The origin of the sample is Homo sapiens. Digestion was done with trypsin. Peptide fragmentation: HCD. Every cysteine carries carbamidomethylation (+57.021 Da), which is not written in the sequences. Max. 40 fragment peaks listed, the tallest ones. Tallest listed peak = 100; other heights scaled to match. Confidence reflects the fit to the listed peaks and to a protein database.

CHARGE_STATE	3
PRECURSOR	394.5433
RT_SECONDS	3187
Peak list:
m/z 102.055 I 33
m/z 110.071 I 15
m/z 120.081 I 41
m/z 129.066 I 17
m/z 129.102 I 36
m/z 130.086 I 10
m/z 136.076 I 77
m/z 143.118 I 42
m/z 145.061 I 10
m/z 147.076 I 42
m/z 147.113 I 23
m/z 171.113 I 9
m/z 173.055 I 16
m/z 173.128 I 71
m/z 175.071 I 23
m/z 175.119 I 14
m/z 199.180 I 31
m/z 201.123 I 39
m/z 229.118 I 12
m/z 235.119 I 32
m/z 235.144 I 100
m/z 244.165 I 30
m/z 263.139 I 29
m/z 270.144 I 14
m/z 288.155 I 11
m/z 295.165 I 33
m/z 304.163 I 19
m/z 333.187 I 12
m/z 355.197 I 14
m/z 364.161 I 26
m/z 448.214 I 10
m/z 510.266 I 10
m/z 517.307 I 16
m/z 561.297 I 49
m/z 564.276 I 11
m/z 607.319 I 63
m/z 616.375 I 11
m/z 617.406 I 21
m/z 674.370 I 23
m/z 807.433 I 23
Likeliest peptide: SSSLSIPHEPK
Reliability: 95%
PTMs: none; Elemental formula: C51H84N14O18; Monoisotopic mass: 1180.6088 Da; Share of listed intensity explained: 35%; Bond coverage: 6 of 10; Protein's organism: Homo sapiens
Interpreted peaks:
immonium E	102.06
immonium H	110.07
y1-18	129.10
y1-17	130.09
a2	147.08
y1	147.11
b2	175.07
y2	244.17
int SSL-18	270.14
int SSL	288.16
y5(2+)	304.16
y3-18	355.20
int PHE	364.16
y4	510.27
y5	607.32
y7	807.43